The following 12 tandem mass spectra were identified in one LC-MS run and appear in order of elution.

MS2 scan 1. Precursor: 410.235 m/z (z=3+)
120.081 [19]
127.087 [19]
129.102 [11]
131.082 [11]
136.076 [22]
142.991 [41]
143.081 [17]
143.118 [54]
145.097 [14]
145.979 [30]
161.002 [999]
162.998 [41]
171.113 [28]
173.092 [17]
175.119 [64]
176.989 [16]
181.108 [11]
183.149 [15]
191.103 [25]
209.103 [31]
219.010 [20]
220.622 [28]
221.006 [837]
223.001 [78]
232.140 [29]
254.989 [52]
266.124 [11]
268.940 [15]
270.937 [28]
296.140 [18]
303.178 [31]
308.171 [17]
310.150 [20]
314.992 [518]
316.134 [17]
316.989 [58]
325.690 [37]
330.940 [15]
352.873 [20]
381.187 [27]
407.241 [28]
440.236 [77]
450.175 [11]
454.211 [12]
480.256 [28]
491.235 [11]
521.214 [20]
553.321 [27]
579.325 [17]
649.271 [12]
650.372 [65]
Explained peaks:
* 145.10 = a2
* 173.09 = b2
* 175.12 = y1
* 220.62 = y3(2+)
* 303.18 = y2
* 310.15 = b3
* 325.69 = y5(2+)
* 352.87 = y9(3+)
* 381.19 = b4
* 440.24 = y3
* 480.26 = b5
* 553.32 = y4
* 579.33 = b6
* 650.37 = y5
Candidates, best first:
- ATHAVVPLHQR: strong, 90%

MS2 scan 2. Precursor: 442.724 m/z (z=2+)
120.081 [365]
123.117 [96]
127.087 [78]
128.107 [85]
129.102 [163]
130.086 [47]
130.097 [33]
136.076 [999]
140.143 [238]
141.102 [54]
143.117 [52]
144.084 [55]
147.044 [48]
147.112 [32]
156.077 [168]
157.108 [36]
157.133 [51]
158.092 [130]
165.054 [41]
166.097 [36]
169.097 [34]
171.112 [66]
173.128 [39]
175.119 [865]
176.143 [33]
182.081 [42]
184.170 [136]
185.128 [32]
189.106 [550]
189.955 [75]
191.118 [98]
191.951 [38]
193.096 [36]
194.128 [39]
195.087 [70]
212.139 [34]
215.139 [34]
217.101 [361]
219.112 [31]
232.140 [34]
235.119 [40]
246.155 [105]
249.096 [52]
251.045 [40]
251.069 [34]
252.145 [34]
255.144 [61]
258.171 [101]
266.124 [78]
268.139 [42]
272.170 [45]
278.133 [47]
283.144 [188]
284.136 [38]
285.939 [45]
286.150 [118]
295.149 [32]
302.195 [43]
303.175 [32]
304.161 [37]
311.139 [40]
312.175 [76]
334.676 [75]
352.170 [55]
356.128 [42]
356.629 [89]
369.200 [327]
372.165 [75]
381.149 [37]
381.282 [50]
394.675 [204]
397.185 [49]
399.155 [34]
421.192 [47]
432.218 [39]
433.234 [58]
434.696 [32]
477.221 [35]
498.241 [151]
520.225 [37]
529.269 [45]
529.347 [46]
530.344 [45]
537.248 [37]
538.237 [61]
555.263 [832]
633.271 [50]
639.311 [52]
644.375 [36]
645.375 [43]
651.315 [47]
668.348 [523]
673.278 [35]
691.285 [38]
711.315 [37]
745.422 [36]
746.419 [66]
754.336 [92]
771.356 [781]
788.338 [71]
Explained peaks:
* 143.12 = internal-LG-CO
* 157.11 = y1-H2O
* 158.09 = y1-NH3
* 171.11 = internal-LG
* 175.12 = y1
* 189.11 = a2
* 195.09 = internal-GH
* 217.10 = b2
* 278.13 = y5(2+)
* 295.15 = y2-NH3
* 312.18 = y2
* 334.68 = y6(2+)
* 352.17 = y3-NH3
* 369.20 = y3
* 381.15 = internal-GEGH
* 498.24 = y4
* 537.25 = y5-H2O
* 538.24 = y5-NH3
* 555.26 = y5
* 651.32 = y6-NH3
* 668.35 = y6
* 754.34 = y7-NH3
* 771.36 = y7
Candidates, best first:
- ICLGEGHR: strong, 90%

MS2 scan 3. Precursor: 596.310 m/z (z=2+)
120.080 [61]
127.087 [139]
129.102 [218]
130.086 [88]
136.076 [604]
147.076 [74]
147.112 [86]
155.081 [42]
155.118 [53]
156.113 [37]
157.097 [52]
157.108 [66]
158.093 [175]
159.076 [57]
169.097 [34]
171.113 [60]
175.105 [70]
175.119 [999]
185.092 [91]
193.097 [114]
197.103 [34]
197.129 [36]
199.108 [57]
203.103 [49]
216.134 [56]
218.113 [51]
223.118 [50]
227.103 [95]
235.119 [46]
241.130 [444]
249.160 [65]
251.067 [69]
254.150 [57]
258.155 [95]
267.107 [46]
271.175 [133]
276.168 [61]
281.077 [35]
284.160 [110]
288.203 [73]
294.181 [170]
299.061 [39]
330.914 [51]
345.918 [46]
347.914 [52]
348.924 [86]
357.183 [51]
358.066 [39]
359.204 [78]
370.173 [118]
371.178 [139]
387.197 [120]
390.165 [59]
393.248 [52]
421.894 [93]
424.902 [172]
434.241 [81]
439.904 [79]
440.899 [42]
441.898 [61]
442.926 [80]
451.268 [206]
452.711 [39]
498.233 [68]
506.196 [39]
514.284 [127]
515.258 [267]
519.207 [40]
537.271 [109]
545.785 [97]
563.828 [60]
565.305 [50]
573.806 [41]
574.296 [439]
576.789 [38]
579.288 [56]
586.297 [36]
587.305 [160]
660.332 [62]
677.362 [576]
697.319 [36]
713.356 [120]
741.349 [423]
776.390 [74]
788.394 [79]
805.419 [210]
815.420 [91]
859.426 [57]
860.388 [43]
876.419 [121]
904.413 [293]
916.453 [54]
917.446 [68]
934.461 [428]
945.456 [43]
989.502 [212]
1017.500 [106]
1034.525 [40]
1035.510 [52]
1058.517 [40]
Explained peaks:
* 136.08 = Imm-Y
* 157.11 = y1-H2O
* 158.09 = y1-NH3
* 175.12 = y1
* 199.11 = internal-PE-CO
* 227.10 = internal-PE
* 241.13 = b2-NH3
* 258.16 = b2
* 271.18 = y2-NH3
* 288.20 = y2
* 359.20 = a3
* 370.17 = b3-NH3
* 371.18 = b6(2+)
* 387.20 = b3
* 390.17 = internal-PEY
* 434.24 = y3-NH3
* 451.27 = y3
* 452.71 = b7(2+)
* 498.23 = b4-NH3
* 515.26 = b4
* 537.27 = y8-NH3(2+)
* 545.79 = y8(2+)
* 587.31 = p-H2O(2+)
* 660.33 = y5-NH3
* 677.36 = y5
* 713.36 = a6
* 741.35 = b6
* 788.39 = y6-NH3
* 805.42 = y6
* 876.42 = a7
* 904.41 = b7
* 916.45 = y7-H2O
* 917.45 = y7-NH3
* 934.46 = y7
* 989.50 = a8
* 1017.50 = b8
Candidates, best first:
- TREQPEYIR: very strong, 99%

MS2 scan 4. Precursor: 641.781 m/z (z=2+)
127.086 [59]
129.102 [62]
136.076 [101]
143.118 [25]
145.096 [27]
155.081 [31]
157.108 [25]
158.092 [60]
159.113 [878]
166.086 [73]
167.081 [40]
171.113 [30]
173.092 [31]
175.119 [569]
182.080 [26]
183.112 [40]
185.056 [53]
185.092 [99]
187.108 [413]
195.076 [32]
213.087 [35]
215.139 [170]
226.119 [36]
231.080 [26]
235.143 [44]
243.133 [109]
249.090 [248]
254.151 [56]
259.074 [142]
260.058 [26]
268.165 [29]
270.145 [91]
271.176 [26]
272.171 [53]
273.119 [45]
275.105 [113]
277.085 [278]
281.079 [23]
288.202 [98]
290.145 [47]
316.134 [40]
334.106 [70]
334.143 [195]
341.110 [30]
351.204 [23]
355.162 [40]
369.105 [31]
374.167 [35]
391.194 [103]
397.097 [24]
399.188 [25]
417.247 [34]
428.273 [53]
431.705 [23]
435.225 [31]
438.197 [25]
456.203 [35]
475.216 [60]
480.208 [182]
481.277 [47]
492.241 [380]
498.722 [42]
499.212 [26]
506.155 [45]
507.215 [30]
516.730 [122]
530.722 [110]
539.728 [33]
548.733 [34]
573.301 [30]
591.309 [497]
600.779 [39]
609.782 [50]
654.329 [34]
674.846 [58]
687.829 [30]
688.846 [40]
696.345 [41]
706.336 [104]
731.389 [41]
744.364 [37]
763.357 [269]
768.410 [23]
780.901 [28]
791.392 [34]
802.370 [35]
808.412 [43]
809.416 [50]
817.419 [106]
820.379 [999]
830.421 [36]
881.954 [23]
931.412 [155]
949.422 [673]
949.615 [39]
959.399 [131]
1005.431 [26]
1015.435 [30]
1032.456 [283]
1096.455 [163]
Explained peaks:
* 157.11 = y1-H2O
* 158.09 = y1-NH3
* 159.11 = a2
* 175.12 = y1
* 187.11 = b2
* 249.09 = internal-M[Oxidation]E-CO
* 259.07 = internal-M[Oxidation]E-H2O
* 270.15 = b3-CH4SO
* 273.12 = y2-NH3
* 277.09 = internal-M[Oxidation]E
* 290.15 = y2
* 316.13 = b3-H2O
* 334.11 = internal-M[Oxidation]EG
* 334.14 = b3
* 374.17 = y3-NH3
* 391.19 = y3
* 399.19 = b4-CH4SO
* 475.22 = y9(2+)
* 492.24 = y4
* 516.73 = y10-CH4SO(2+)
* 539.73 = y10-H2O(2+)
* 548.73 = y10(2+)
* 573.30 = y5-H2O
* 591.31 = y5
* 609.78 = p-CH4SO(2+)
* 706.34 = y6
* 763.36 = y7
* 802.37 = y8-H2O
* 820.38 = y8
* 931.41 = y9-H2O
* 949.42 = y9
* 1032.46 = y10-CH4SO
* 1096.46 = y10
Candidates, best first:
- SVM[Oxidation]EGGDVTTDR: very strong, 99%

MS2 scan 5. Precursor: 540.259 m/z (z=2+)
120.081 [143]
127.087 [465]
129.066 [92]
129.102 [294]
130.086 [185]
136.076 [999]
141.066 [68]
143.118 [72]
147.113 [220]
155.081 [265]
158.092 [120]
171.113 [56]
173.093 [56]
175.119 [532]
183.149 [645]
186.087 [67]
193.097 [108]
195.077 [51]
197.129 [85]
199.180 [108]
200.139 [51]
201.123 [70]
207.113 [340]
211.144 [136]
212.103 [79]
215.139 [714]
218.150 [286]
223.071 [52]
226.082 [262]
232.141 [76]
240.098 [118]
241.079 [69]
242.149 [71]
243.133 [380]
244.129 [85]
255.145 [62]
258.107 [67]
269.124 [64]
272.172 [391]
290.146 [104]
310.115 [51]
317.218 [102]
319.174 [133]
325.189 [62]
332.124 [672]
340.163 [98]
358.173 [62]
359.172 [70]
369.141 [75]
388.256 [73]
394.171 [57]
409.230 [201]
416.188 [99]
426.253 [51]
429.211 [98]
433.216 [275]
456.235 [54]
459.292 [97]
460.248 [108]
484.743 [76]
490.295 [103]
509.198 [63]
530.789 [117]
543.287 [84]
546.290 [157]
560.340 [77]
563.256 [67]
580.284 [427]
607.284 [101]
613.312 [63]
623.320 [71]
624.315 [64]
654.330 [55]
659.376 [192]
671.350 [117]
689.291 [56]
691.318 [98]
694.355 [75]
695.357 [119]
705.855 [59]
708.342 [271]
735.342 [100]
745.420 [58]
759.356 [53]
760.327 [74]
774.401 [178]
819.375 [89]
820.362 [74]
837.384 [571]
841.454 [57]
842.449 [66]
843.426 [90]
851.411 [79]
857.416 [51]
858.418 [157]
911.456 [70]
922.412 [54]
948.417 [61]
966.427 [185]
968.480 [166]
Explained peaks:
* 120.08 = Imm-F
* 158.09 = y1-NH3
* 175.12 = y1
* 215.14 = a2
* 232.14 = y2
* 243.13 = b2
* 319.17 = y3
* 416.19 = y4-NH3
* 433.22 = y4
* 563.26 = y5-NH3
* 580.28 = y5
* 691.32 = y6-NH3
* 708.34 = y6
* 819.38 = y7-H2O
* 820.36 = y7-NH3
* 837.38 = y7
* 948.42 = y8-H2O
* 966.43 = y8
Candidates, best first:
- LEEQFNSGR: very strong, 99%

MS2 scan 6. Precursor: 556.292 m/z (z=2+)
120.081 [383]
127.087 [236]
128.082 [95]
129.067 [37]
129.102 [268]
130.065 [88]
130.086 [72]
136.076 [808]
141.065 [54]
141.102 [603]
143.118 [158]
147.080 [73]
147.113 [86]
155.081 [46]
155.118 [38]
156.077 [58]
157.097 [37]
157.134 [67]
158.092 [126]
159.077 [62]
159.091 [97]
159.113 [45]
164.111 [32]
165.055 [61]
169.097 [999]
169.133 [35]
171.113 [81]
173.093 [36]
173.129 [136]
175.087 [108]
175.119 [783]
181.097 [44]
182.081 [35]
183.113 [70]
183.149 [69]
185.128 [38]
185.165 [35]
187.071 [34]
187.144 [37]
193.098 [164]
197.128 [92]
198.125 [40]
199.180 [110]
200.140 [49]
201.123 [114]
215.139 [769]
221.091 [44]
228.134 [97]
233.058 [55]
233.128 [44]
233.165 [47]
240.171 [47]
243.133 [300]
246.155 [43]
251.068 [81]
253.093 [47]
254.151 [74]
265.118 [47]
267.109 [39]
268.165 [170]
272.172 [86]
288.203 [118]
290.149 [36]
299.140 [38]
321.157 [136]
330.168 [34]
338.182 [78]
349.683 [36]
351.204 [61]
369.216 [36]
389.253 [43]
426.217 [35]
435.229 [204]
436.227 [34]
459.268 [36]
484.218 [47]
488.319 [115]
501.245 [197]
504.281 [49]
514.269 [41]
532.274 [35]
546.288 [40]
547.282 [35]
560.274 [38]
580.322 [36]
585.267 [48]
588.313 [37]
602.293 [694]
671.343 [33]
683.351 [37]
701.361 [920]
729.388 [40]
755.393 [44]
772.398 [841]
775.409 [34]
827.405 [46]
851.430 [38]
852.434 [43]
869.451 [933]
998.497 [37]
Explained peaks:
* 136.08 = Imm-Y
* 141.10 = internal-PA-CO
* 143.12 = internal-AV-CO
* 158.09 = y1-NH3
* 169.10 = internal-PA
* 171.11 = internal-AV
* 173.13 = internal-VT-CO
* 175.12 = y1
* 183.11 = internal-VT-H2O
* 201.12 = internal-VT
* 215.14 = a2
* 243.13 = b2
* 265.12 = internal-TY
* 268.17 = internal-PAV
* 321.16 = y2-NH3
* 338.18 = y2
* 369.22 = internal-PAVT
* 435.23 = y7(2+)
* 484.22 = y3-NH3
* 501.25 = y3
* 532.27 = internal-PAVTY
* 547.28 = p-H2O(2+)
* 585.27 = y4-NH3
* 602.29 = y4
* 683.35 = y5-H2O
* 701.36 = y5
* 772.40 = y6
* 869.45 = y7
* 998.50 = y8
Candidates, best first:
- LEPAVTYYR: very strong, 99%

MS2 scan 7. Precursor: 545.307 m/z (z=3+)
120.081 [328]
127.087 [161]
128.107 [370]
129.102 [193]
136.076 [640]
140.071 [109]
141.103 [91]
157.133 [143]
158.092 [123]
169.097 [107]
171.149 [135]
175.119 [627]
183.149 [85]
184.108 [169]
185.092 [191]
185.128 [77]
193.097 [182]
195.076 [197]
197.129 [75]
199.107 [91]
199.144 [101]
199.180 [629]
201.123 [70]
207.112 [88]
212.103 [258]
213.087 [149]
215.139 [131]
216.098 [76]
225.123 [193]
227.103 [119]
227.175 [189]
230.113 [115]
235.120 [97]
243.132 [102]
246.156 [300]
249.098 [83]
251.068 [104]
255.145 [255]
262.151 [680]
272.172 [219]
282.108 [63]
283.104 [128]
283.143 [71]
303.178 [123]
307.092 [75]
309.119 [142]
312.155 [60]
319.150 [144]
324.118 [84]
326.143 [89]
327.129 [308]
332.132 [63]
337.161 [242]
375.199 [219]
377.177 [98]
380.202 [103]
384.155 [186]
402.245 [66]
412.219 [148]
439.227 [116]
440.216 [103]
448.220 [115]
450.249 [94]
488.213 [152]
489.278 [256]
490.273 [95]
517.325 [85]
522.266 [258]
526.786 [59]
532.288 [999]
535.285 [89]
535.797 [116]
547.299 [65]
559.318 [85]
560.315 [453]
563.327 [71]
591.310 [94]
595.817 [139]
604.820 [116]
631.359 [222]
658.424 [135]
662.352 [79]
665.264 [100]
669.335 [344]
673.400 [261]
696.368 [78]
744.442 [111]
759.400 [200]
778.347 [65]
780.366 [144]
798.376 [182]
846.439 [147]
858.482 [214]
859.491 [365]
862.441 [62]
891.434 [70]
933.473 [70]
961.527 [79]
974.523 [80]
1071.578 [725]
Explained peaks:
* 158.09 = y1-NH3
* 175.12 = y1
* 199.18 = a2
* 227.18 = b2
* 337.16 = internal-AQH
* 402.25 = y3
* 450.25 = internal-LAQH
* 489.28 = y4
* 560.32 = y5
* 563.33 = b5
* 595.82 = y11-H2O(2+)
* 604.82 = y11(2+)
* 673.40 = y6
* 859.49 = y8
* 862.44 = b8
* 974.52 = y9
* 1071.58 = y10
Candidates, best first:
- LLAQHPDSVLASQVR: very strong, 99%

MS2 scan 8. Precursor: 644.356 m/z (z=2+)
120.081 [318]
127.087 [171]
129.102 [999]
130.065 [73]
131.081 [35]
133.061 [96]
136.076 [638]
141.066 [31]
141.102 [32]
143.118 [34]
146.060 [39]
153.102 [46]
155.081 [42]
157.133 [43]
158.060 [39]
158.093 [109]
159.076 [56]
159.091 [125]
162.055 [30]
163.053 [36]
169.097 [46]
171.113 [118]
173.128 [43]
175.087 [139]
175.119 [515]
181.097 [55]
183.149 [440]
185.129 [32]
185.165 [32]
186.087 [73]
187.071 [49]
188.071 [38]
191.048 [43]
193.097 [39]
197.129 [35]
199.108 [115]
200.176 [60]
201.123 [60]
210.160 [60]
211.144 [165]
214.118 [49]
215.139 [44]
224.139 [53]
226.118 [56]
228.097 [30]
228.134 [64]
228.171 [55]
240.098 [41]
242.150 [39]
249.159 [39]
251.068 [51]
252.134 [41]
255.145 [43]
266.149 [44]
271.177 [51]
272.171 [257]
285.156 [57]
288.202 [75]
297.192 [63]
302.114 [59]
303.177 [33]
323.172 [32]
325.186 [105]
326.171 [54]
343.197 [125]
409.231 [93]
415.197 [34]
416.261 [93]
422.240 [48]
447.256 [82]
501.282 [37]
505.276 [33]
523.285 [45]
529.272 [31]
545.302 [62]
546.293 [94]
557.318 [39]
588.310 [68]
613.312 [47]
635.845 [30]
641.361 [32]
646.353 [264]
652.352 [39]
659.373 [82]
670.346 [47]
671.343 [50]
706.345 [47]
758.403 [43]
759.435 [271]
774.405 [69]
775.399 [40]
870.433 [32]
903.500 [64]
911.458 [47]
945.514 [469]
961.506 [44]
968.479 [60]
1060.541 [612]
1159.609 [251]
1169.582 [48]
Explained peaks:
* 158.09 = y1-NH3
* 159.09 = Imm-W
* 175.12 = y1
* 200.18 = a2
* 210.16 = b2-H2O
* 211.14 = b2-NH3
* 228.17 = b2
* 271.18 = y2-NH3
* 288.20 = y2
* 325.19 = b3-H2O
* 326.17 = b3-NH3
* 343.20 = b3
* 415.20 = internal-DWL
* 416.26 = y3
* 501.28 = a4
* 529.27 = b4
* 545.30 = y4
* 635.85 = p-NH3(2+)
* 646.35 = y5
* 759.44 = y6
* 945.51 = y7
* 1060.54 = y8
* 1159.61 = y9
Candidates, best first:
- KVDWLTEQLR: very strong, 99%

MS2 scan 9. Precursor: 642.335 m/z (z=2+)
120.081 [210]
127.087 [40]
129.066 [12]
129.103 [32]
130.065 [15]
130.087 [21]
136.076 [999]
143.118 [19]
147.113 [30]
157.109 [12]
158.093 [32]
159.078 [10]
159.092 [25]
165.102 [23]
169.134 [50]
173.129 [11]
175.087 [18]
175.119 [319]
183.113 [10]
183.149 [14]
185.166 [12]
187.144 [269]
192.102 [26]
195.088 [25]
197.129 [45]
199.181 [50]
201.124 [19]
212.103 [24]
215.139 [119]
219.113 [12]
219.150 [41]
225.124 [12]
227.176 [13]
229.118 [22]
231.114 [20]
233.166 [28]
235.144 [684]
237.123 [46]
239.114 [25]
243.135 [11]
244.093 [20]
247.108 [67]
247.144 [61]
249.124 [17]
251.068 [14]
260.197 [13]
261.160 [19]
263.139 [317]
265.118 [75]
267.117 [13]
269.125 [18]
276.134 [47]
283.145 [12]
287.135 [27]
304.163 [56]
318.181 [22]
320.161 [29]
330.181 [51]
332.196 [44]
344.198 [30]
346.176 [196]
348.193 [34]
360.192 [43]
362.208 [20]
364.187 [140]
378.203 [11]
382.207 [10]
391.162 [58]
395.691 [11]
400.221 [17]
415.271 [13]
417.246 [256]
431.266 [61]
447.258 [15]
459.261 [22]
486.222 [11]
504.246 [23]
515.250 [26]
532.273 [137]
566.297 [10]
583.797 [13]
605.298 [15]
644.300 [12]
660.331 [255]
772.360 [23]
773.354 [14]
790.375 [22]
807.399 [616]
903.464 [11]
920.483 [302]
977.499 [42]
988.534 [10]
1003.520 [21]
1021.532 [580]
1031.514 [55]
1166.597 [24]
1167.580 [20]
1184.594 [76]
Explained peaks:
* 120.08 = Imm-F
* 136.08 = Imm-Y
* 157.11 = y1-H2O
* 158.09 = y1-NH3
* 175.12 = y1
* 187.14 = internal-TL-CO
* 197.13 = internal-TL-H2O
* 201.12 = internal-DL-CO
* 215.14 = internal-TL
* 225.12 = internal-LE-H2O
* 229.12 = internal-DL
* 233.17 = internal-LF-CO
* 235.14 = a2
* 237.12 = internal-YT-CO
* 243.14 = internal-LE
* 244.09 = internal-QD
* 247.11 = internal-YT-H2O
* 261.16 = internal-LF
* 263.14 = b2
* 265.12 = internal-YT
* 276.13 = internal-FQ
* 287.14 = y2-NH3
* 304.16 = y2
* 344.20 = internal-TLF-H2O
* 346.18 = b3-H2O
* 360.19 = internal-YTL-H2O
* 362.21 = internal-TLF
* 364.19 = b3
* 378.20 = internal-YTL
* 391.16 = internal-FQD
* 395.69 = y6-NH3(2+)
* 400.22 = y3-NH3
* 417.25 = y3
* 459.26 = b4-H2O
* 486.22 = internal-QDLE
* 504.25 = internal-LFQD
* 515.25 = y4-NH3
* 532.27 = y4
* 583.80 = y9-H2O(2+)
* 660.33 = y5
* 790.38 = y6-NH3
* 807.40 = y6
* 903.46 = y7-NH3
* 920.48 = y7
* 1003.52 = y8-H2O
* 1021.53 = y8
* 1184.59 = y9
Candidates, best first:
- VYTLFQDLER: very strong, 99%

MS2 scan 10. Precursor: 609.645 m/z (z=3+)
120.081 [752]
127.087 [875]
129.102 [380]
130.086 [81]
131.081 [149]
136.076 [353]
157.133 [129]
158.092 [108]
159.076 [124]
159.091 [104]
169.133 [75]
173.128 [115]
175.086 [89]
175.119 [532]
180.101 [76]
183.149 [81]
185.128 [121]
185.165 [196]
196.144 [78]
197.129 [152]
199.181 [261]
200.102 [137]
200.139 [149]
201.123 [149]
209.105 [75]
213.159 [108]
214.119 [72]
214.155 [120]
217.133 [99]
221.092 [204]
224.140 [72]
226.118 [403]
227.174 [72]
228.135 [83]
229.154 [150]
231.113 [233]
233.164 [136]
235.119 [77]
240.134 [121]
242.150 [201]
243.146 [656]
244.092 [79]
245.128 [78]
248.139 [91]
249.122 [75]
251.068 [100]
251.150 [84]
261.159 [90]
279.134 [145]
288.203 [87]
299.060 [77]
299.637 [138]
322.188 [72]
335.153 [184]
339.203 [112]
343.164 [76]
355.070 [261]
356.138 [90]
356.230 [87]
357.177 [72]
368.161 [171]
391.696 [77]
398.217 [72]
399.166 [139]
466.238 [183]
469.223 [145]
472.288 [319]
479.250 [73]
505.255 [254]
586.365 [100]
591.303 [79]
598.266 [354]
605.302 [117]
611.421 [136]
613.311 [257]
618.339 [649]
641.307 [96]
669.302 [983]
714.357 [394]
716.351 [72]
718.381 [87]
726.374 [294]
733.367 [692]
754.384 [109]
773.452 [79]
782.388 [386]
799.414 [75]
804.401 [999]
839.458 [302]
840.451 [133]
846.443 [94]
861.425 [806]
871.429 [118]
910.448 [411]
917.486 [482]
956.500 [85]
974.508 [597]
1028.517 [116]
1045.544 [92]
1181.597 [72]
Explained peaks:
* 158.09 = y1-NH3
* 175.12 = y1
* 209.11 = b2
* 235.12 = b4(2+)
* 288.20 = y2
* 299.64 = b5(2+)
* 335.15 = b6(2+)
* 343.16 = internal-DLN
* 356.14 = b3
* 391.70 = b7(2+)
* 469.22 = b4
* 505.26 = y4
* 598.27 = b5
* 605.30 = b11(2+)
* 618.34 = y5
* 641.31 = a6
* 669.30 = b6
* 733.37 = y6
* 782.39 = b7
* 804.40 = y7
* 846.44 = b8-CH4SO
* 910.45 = b8
* 917.49 = y8
* 1028.52 = y9-NH3
* 1045.54 = y9
Candidates, best first:
- HAM[+15.9949]LEALQIADLNCLR: strong, 90%

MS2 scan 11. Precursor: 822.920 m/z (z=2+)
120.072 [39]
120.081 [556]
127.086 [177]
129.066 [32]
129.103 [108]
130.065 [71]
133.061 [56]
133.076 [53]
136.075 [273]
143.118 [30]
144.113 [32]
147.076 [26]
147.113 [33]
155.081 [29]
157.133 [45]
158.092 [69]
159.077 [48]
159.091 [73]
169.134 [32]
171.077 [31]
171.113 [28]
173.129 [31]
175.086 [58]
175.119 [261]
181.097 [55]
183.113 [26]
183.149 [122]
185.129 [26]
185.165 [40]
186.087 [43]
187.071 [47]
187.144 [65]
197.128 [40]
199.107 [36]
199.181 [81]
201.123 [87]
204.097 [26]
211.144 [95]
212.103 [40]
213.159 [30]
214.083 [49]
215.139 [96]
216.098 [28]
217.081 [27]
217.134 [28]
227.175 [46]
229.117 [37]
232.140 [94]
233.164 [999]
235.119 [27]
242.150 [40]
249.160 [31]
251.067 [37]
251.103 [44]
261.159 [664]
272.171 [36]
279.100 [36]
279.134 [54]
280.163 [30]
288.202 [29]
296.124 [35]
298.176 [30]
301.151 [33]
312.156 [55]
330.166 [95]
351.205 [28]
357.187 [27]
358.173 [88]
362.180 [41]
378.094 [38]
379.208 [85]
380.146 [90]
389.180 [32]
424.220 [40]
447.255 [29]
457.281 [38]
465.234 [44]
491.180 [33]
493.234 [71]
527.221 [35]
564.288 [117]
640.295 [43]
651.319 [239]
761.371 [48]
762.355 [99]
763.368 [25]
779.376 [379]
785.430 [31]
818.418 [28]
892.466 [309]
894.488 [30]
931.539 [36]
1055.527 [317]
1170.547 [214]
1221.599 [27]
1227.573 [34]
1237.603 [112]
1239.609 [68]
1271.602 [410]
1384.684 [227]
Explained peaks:
* 120.08 = Imm-F
* 136.08 = Imm-Y
* 158.09 = y1-NH3
* 175.12 = y1
* 186.09 = internal-GQ
* 187.14 = internal-IT-CO
* 197.13 = internal-IT-H2O
* 199.18 = internal-II-CO
* 215.14 = internal-IT
* 216.10 = internal-QS
* 217.08 = internal-TD
* 227.18 = internal-II
* 232.14 = y2
* 233.16 = a2
* 242.15 = internal-IQ
* 261.16 = b2
* 312.16 = internal-ITD-H2O
* 330.17 = internal-ITD
* 362.18 = y3-NH3
* 379.21 = y3
* 380.15 = internal-TDY
* 457.28 = b4-H2O
* 564.29 = y5
* 651.32 = y6
* 761.37 = y7-H2O
* 762.36 = y7-NH3
* 779.38 = y7
* 892.47 = y8
* 1055.53 = y9
* 1170.55 = y10
* 1271.60 = y11
* 1384.68 = y12
Candidates, best first:
- FIITDYIQSGQFGR: very strong, 99%

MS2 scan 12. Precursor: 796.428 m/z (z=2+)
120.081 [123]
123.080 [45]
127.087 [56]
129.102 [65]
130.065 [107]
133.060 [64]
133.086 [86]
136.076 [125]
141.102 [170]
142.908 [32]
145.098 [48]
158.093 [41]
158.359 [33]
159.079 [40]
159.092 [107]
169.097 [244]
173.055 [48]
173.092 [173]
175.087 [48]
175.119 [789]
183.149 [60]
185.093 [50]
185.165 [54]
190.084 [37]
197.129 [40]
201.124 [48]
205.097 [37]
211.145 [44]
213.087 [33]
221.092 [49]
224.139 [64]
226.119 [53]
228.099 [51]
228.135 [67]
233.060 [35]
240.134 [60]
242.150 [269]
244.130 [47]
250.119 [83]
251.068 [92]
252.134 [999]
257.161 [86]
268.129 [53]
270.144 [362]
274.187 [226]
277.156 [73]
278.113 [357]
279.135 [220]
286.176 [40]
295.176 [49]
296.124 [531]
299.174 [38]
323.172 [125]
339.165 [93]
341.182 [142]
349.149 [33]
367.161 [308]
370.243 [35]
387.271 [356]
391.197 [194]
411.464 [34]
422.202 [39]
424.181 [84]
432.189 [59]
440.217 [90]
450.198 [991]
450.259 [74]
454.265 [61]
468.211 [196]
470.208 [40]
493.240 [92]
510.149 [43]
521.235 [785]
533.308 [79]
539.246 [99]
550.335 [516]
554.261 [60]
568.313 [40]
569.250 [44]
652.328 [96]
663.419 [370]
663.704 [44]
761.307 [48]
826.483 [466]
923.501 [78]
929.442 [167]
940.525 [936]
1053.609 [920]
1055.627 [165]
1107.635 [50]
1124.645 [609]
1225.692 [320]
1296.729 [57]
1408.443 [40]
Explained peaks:
* 136.08 = Imm-Y
* 141.10 = internal-PA-CO
* 145.10 = internal-AT-CO
* 158.09 = y1-NH3
* 169.10 = internal-PA
* 173.09 = internal-AT
* 175.12 = y1
* 185.09 = internal-SP
* 226.12 = internal-ATA-H2O
* 228.14 = internal-LN
* 244.13 = internal-ATA
* 252.13 = internal-PAT-H2O
* 257.16 = y2-NH3
* 268.13 = a3
* 270.14 = internal-PAT
* 274.19 = y2
* 277.16 = internal-YL
* 278.11 = b3-H2O
* 286.18 = internal-TAL
* 296.12 = b3
* 299.17 = internal-ALN
* 339.17 = a4
* 341.18 = internal-PATA
* 349.15 = b4-H2O
* 367.16 = b4
* 370.24 = y3-NH3
* 387.27 = y3
* 391.20 = internal-LNY
* 440.22 = a5
* 450.20 = b5-H2O
* 454.27 = internal-PATAL
* 468.21 = b5
* 521.24 = b6-H2O
* 533.31 = y4-NH3
* 539.25 = b6
* 550.34 = y4
* 554.26 = internal-NYLY
* 568.31 = internal-PATALN
* 652.33 = b7
* 663.42 = y5
* 826.48 = y6
* 923.50 = y7-NH3
* 929.44 = b9
* 940.53 = y7
* 1053.61 = y8
* 1124.65 = y9
* 1225.69 = y10
* 1296.73 = y11
Candidates, best first:
- [Gln->pyro-Glu]-QSPATALNYLYLVR: very strong, 99%

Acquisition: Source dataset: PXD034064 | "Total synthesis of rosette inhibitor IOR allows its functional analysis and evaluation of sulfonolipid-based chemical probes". Photoaffinity probe (7.5 µM) labelling with UV crosslinking, then click chemistry to biotin-TAMRA. Streptavidin enrichment with on-bead trypsin/Lys-C digestion, or in-gel digestion. Nano-LC on a 50 cm C18 column, DDA on Q Exactive Plus/HF. Peptides were produced with trypsin as the protease.